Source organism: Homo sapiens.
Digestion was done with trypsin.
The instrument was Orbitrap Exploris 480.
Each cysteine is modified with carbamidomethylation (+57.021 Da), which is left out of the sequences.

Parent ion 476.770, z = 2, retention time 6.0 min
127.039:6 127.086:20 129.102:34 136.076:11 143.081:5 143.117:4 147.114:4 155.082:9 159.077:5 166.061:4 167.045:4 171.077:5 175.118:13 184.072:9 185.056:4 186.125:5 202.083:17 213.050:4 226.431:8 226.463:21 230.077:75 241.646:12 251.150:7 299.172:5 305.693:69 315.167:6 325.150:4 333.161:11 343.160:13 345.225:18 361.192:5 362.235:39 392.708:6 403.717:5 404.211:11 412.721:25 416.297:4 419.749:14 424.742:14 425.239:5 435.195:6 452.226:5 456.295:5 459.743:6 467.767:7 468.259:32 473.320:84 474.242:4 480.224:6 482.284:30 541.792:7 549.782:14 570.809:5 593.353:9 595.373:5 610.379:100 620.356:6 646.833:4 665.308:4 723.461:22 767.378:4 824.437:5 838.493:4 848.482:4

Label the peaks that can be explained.
mz,ion
147.114,y1 +K
416.297,y3 +LR
473.320,y4 +G
610.379,y5 +H
305.693,y5++
723.461,y6 +I
362.235,y6++
838.493,y7 +D
419.749,y7++
230.077,b2 +ND
343.160,b3 +I
480.224,b4 +H
403.717,b7++ +GLR
129.102,y1-H2O
456.295,y4-NH3
593.353,y5-NH3
213.050,b2-NH3
325.150,b3-H2O
202.083,a2
315.167,a3
452.226,a4
467.767,precursor-H2O++
468.259,precursor-NH3++
251.150,int(IH)

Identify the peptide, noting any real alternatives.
{"NDIHGLRK": "confident, 99%"}

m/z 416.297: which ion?
The ion observed at m/z 416.297 is y3. It represents the last 3 residues (LRK), charge 1+.

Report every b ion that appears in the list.
b2, b3, b4 and b7.

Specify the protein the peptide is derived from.
Keratin, type I cytoskeletal 18 (KRT18, P05783), residues 180 to 187.